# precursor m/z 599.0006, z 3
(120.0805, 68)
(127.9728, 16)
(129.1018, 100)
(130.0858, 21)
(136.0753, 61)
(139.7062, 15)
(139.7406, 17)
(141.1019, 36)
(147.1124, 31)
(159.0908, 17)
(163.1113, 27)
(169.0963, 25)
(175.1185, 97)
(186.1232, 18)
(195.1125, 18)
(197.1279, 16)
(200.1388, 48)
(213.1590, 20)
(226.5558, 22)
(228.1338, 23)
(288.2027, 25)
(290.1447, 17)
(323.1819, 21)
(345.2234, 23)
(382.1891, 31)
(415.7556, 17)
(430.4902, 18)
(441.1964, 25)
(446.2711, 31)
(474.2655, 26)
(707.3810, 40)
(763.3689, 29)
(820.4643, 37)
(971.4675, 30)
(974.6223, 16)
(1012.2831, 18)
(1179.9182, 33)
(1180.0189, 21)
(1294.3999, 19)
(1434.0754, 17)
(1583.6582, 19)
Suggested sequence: KH[Carbamidomethyl]PEVDVLINFASLR
Reliability: low, 55%
Not ruled out: [Carbamidomethyl]-KHPEVDVLINFASLR [very low, 30%]
The peaks do not settle the modification site.
Species: Homo sapiens | Neutral mass: 1793.980 Da
Identified fragments (best match):
(120.0805, 68) (imm(F))
(127.9728, 16) (none)
(129.1018, 100) (none)
(130.0858, 21) (none)
(136.0753, 61) (none)
(139.7062, 15) (none)
(139.7406, 17) (none)
(141.1019, 36) (none)
(147.1124, 31) (none)
(159.0908, 17) (none)
(163.1113, 27) (none)
(169.0963, 25) (none)
(175.1185, 97) (y1)
(186.1232, 18) (none)
(195.1125, 18) (none)
(197.1279, 16) (none)
(200.1388, 48) (none)
(213.1590, 20) (none)
(226.5558, 22) (none)
(228.1338, 23) (none)
(288.2027, 25) (y2)
(290.1447, 17) (none)
(323.1819, 21) (b2)
(345.2234, 23) (none)
(382.1891, 31) (b6++)
(415.7556, 17) (none)
(430.4902, 18) (none)
(441.1964, 25) (internal PEVD)
(446.2711, 31) (y4)
(474.2655, 26) (none)
(707.3810, 40) (y6)
(763.3689, 29) (b6)
(820.4643, 37) (y7)
(971.4675, 30) (none)
(974.6223, 16) (none)
(1012.2831, 18) (none)
(1179.9182, 33) (none)
(1180.0189, 21) (none)
(1294.3999, 19) (none)
(1434.0754, 17) (none)
(1583.6582, 19) (none)

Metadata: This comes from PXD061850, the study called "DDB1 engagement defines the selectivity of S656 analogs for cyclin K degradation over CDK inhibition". organism=Homo sapiens. Recorded for this sample: strain: OCI-AML5; material: cells. Protein digestion was performed with trypsin. Spectra from Q Exactive HF, fragmentation method HCD.